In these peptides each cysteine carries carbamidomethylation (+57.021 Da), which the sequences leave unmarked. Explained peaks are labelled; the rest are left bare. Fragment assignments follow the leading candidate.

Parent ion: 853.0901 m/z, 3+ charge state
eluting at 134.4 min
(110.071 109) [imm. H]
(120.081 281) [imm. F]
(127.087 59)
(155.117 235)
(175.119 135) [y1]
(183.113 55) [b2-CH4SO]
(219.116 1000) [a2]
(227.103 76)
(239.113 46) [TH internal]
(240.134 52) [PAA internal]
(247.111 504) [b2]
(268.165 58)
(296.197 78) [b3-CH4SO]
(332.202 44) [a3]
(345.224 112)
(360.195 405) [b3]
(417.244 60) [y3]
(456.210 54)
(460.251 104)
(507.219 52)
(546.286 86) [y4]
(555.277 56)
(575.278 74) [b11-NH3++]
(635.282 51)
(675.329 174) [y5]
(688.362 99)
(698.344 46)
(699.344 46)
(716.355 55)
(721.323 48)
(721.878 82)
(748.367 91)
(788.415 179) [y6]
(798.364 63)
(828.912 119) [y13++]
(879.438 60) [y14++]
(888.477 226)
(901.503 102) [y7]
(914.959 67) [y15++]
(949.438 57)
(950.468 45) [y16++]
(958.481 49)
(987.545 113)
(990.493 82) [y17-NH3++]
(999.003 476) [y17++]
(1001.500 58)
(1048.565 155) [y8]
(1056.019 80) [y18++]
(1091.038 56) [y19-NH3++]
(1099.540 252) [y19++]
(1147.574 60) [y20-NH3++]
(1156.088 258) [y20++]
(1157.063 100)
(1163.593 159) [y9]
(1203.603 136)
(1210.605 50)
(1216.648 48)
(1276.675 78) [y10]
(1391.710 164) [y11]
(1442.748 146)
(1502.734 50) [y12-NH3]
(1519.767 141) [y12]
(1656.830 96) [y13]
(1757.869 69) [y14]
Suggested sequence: M(+15.99)VISNPAATHQDIDFLIEEIER, confident
Precursor error: -1.8 ppm; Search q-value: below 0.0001; Precursor neutral mass: 2556.248 Da; Order not shown by the fragments: M1-V2, I20-E21

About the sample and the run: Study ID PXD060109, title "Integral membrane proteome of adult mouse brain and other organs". Sample: Mus musculus. The sample: genotype: wild type; material: forebrain; extract: integral membrane fraction (carbonate-extracted); time: adult. The sample was digested using trypsin.